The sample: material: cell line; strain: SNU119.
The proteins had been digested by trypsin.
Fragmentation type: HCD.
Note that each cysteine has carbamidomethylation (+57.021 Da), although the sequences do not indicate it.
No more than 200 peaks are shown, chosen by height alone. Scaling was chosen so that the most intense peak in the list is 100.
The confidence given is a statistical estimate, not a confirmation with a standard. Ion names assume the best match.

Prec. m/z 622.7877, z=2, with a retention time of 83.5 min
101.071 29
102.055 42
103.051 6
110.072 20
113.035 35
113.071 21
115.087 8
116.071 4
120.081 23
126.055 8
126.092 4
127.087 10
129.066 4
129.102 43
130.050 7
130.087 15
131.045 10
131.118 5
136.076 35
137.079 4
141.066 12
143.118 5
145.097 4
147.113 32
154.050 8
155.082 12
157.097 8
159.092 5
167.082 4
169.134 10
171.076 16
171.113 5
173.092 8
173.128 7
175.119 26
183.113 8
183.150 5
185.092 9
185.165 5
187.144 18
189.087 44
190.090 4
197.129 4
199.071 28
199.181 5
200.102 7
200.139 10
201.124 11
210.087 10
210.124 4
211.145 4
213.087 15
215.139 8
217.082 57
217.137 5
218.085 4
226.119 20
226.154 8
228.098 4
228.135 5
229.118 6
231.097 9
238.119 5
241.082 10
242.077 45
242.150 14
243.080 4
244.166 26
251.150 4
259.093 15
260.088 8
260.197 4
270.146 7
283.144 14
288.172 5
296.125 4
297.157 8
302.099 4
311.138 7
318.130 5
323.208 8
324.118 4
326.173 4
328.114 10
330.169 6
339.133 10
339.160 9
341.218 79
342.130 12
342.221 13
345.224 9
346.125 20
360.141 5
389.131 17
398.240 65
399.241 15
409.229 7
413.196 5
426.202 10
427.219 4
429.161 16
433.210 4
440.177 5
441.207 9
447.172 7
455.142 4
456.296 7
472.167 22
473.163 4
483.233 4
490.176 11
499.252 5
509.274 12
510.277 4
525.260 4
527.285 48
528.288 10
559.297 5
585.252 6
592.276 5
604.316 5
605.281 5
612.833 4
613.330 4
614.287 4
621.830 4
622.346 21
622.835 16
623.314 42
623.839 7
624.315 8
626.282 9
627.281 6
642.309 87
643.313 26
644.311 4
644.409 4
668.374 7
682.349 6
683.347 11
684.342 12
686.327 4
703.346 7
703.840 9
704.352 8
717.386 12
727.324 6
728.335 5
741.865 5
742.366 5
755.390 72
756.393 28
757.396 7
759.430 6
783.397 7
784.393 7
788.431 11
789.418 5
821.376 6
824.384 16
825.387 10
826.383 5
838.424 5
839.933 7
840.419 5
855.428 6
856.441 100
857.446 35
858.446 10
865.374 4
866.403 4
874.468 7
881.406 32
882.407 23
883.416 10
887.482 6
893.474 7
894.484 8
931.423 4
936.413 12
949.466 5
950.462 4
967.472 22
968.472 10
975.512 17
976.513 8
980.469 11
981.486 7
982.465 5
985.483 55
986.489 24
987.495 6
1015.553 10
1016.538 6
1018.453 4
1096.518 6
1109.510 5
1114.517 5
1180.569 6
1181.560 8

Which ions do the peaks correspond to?
mz,ion
147.113,y1 +K
244.166,y2 +P
341.218,y3 +P
398.240,y4 +G
527.285,y5 +E
642.309,y6 +D
755.390,y7 +L
856.441,y8 +T
985.483,y9 +E
1114.517,y10 +E
131.045,b1 +(+43.01)-S
260.088,b2 +E
389.131,b3 +E
490.176,b4 +T
129.102,y1-H2O
130.087,y1-NH3
226.154,y2-H2O
323.208,y3-H2O
509.274,y5-H2O
838.424,y8-H2O
967.472,y9-H2O
1096.518,y10-H2O
242.077,b2-H2O
472.167,b4-H2O
585.252,b5-H2O
103.051,a1
302.099,internal DEG
342.130,internal EET-H2O
360.141,internal EET
102.055,imm E
243.080,b2-H2O 13C
342.221,y3 13C
399.241,y4 13C
510.277,y5-H2O 13C
528.288,y5 13C
643.313,y6 13C
644.311,y6 13C2
756.393,y7 13C
757.396,y7 13C2
857.446,y8 13C
858.446,y8 13C2
968.472,y9-H2O 13C
986.489,y9 13C
987.495,y9 13C2

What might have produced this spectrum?
(+43.01)-SEETLDEGPPK
Estimated probability: 99%

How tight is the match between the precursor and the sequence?
The calculated m/z is 622.7857, so the error is +3.2 ppm.

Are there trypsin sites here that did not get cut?
Count: 0.

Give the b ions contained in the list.
b1, b2, b3 and b4.

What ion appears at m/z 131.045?
m/z 131.045 represents b1, namely the first residue (S), charge 1+.